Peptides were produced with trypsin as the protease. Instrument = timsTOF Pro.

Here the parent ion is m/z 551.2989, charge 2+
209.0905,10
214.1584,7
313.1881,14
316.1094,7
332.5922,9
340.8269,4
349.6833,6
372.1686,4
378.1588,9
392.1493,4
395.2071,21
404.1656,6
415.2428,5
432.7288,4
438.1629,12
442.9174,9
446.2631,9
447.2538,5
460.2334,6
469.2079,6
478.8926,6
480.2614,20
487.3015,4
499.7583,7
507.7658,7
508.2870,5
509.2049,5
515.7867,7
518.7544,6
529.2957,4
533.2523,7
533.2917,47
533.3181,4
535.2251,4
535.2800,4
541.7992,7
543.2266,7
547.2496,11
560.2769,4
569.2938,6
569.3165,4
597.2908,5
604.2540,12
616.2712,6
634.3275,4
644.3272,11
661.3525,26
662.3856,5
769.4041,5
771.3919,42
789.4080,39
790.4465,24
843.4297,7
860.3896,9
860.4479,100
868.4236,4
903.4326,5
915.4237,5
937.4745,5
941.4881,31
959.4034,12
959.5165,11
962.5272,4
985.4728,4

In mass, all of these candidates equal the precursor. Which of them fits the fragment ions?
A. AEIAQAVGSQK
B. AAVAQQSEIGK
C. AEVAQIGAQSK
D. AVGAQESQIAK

B: AAVAQQSEIGK. Number of matched b and y ions: 1 for A, 11 for B, 1 for C and 1 for D.

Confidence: 99%
Peaks accounted for: 860.4479 = y8, 533.2917 = y5, 771.3919 = y7-H2O, 789.4080 = y7, 941.4881 = y9-H2O, 661.3525 = y6, 395.2071 = y7++, 480.2614 = y9++, 313.1881 = b4, 644.3272 = y6-NH3, 959.5165 = y9, 446.2631 = y4, 214.1584 = a3, 843.4297 = y8-NH3, 515.7867 = y10++, 569.2938 = b6, 937.4745 = b10-H2O